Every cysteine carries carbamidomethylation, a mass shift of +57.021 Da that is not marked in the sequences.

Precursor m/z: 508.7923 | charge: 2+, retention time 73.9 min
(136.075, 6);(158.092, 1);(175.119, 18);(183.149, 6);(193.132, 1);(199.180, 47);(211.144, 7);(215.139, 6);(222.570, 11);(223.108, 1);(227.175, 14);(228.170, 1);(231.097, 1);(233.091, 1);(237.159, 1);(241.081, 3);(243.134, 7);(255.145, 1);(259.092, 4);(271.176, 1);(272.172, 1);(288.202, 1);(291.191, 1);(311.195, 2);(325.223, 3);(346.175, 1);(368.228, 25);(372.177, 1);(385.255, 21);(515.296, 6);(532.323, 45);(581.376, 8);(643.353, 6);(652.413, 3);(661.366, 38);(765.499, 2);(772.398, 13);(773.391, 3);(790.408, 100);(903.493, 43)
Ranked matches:
#1 ILEEFPLR [99%]
Modifications: none; Bond coverage: 7 of 7; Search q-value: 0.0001; Source protein: Lipoxygenase (KK1_013810, A0A151SUB3); Organism: Cajanus cajan; Residues whose order the peaks leave open: none
Marked peaks: y1 at 175.12 | y2 at 288.20 | y3 at 385.26 | y4 at 532.32 | y5 at 661.37 | y6 at 790.41 | y7 at 903.49 | b2 at 227.18 | y1-NH3 at 158.09 | y2-NH3 at 271.18 | y3-NH3 at 368.23 | y4-NH3 at 515.30 | y5-H2O at 643.35 | y6-H2O at 772.40 | a2 at 199.18 | int(PL-CO) at 183.15 | int(PL) at 211.14 | int(LE-CO) at 215.14 | int(EE-CO) at 231.10 | int(EE-H2O) at 241.08 | int(LE) at 243.13 | int(EE) at 259.09 | int(LEE) at 372.18

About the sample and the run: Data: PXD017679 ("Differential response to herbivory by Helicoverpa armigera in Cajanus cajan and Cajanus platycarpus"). Taxon: Cajanus cajan. Conditions of this sample: material: leaf. The proteins were cleaved with trypsin. MS instrument: Q Exactive HF.